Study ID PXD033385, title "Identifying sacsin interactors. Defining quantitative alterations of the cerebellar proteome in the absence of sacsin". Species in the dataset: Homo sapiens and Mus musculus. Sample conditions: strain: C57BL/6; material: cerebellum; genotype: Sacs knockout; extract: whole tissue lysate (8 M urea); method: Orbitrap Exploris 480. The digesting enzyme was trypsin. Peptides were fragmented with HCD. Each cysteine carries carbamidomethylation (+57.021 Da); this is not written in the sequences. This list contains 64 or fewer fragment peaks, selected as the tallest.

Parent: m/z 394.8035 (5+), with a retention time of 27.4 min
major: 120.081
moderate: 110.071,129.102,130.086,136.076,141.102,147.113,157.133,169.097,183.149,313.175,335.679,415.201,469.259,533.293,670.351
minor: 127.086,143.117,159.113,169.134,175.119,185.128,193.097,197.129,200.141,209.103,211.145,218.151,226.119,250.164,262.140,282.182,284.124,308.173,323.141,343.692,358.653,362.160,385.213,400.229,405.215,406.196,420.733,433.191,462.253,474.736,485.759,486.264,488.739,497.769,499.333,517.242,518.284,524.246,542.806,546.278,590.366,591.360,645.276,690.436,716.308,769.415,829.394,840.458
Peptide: ARHHPADFTPAVHASLDK, probability 0.90
Modified residues: none | Theoretical neutral mass: 1968.9918 Da | Mass error: -5.4 ppm | Share of listed intensity explained: 53% | Bond coverage: 8 of 17 | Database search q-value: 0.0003 | Source protein: Globin domain-containing protein (Q8BPF4) | Position in protein: 111-128 | Protein's organism: Mus musculus | Precursor neutral mass: 1968.981 Da | Peptide ends: one end was not made by the enzyme | Residues whose order the peaks leave open: A1-A6, D7-T9, V12-H13, S15-L16
Assignments: y_1 at 147.113 | y_2 at 262.140 | y_4 at 462.253 | y_5 at 533.293 | y_7 at 769.415 | y_7^2 at 385.213 | y_8 at 840.458 | y_8^2 at 420.733 | y_9^2 at 469.259 | y_9^3 at 313.175 | b_6 at 670.351 | b_6^2 at 335.679 | y_1-H2O at 129.102 | y_1-NH3 at 130.086 | internal PA-CO at 141.102 | internal PA at 169.097 | internal HA at 209.103 | internal PAD at 284.124 | internal AVH at 308.173 | imm H at 110.071 | imm F at 120.081